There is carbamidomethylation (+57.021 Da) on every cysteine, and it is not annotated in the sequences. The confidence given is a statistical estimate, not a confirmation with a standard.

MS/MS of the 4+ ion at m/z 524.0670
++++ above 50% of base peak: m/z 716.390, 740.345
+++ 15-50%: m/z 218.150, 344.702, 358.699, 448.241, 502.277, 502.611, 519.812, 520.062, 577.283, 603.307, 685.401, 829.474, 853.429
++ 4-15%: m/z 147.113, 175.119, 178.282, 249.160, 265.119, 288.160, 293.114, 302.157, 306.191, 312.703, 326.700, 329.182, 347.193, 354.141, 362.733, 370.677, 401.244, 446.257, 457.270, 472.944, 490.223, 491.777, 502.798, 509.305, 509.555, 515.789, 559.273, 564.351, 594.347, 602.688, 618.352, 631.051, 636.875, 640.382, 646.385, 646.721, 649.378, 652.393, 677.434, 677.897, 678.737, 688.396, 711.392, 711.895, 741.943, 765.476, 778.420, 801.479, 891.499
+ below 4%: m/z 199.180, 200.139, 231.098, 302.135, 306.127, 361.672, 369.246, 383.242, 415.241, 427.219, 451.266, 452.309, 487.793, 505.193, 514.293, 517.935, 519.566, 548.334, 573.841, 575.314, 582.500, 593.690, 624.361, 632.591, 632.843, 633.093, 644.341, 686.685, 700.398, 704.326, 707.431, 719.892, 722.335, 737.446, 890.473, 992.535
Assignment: RANIRLPPEVNRILYIR (prob. 99%)
Molecular formula: C94H161N31O23 | Monoisotopic mass: 2092.2382 Da | Precursor mass error: +0.3 ppm | Share of listed intensity explained: 17% | Bond coverage: 10 of 16 | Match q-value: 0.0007 | Organism: Homo sapiens | Neutral mass: 2092.239 Da | Order not fixed by the main ion series: A2-R5, P8-V10, N11-R12
Interpreted peaks: y1 175.12, b5++ 306.19, b6++ 362.73, y3 451.27, y11+++ 457.27, b12+++ 472.94, b9-NH3++ 515.79, prec-H2O++++ 519.57, prec-NH3++++ 519.81, prec-NH3++++ M+1 520.06, b14+++ 548.33, y4 564.35, b10++ 573.84, b5-NH3 594.35, b15+++ 602.69, y10++ 636.88, b16+++ 640.38, y16+++ 646.39, y16+++ M+1 646.72, y5 677.43, y11++ 685.40, b12-NH3++ 700.40, b6-NH3 707.43, y12++ 741.94

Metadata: The study covers Homo sapiens and Mus musculus. Sample conditions: genotype: JMJD5 catalytically dead mutant. Digestion was done with trypsin. Mass spectrometer Orbitrap Fusion Lumos, fragmentation HCD.